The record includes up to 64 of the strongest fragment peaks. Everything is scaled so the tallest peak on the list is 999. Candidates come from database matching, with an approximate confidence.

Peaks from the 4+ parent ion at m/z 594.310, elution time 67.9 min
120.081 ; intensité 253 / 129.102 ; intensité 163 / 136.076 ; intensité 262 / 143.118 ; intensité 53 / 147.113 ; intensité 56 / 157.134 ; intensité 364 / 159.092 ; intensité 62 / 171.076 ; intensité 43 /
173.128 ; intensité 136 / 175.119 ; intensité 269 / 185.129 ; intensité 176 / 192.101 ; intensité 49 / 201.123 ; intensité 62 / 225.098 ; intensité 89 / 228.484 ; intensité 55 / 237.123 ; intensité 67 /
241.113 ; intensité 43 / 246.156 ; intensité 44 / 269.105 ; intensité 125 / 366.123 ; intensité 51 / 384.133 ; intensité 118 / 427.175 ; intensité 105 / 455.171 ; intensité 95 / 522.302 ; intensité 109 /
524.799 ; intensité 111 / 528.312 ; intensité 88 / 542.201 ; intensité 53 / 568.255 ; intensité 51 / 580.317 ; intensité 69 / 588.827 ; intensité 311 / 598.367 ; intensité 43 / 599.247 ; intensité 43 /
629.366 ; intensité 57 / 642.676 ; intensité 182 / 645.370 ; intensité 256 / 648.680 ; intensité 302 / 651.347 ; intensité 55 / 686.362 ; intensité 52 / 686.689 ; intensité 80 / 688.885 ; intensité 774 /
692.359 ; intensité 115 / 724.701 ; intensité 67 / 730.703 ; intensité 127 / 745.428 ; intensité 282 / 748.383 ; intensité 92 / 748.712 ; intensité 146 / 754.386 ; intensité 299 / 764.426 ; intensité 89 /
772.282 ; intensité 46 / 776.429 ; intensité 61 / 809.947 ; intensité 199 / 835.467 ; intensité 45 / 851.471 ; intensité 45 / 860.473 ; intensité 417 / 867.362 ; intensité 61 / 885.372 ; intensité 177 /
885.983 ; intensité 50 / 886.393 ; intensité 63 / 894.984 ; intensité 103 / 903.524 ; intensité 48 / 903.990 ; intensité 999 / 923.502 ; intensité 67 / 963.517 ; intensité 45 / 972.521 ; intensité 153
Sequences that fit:
* LADMHSTEISLQQRLEYIAR [secure]
Chemical formula: C102H168N30O33S | Calculated mass: 2373.2111 Da | Matched intensity: 76% | Backbone bonds with an ion: 17 of 19 | Source protein: Nuclear pore complex protein Nup155 (NUP155, O75694) | Precursor neutral mass: 2373.211 Da | Order not fixed by the main ion series: Q13-R14, Y17-I18
Ions assigned: immonium Y (136.076); a2 (157.134); IS-CO internal (173.128); y1 (175.119); b2 (185.129); IS internal (201.123); HS internal (225.098); MH-CO internal (241.113); y2 (246.156); MH internal (269.105); DMH internal (384.133); ADMH internal (455.171); y4 (522.302); y8²⁺ (524.799); b5 (568.255); y9-NH3²⁺ (580.317); y9²⁺ (588.827); y10²⁺ (645.370); y16³⁺ (648.680); y5 (651.347); y11²⁺ (688.885); y17³⁺ (692.359); y18³⁺ (730.703); y12²⁺ (745.428); y19³⁺ (754.386); y6 (764.426); y13²⁺ (809.947); y14-H2O²⁺ (851.471); y14²⁺ (860.473); b8-H2O (867.362); b8 (885.372); y15-H2O²⁺ (894.984); y15²⁺ (903.990); y16-H2O²⁺ (963.517); y16²⁺ (972.521)

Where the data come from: The sample is from Homo sapiens. Pull-down of endogenously NeonGreen-tagged DNA polymerase theta (Polθ) from nuclear extracts of HEK-293T knock-in cells to identify its binding partners, compared with the same beads incubated in extracts of untagged parental HEK cells. The study addresses how Polθ repairs DNA double-strand breaks in mitosis and interacts with homologous recombination proteins; three independent experiments were analysed. Sample details: strain: HEK-293T; material: nuclear extract; extract: mNeonGreen-Trap immunoprecipitation. The proteins were cleaved with trypsin. Run on Orbitrap Exploris 480, fragmented with HCD.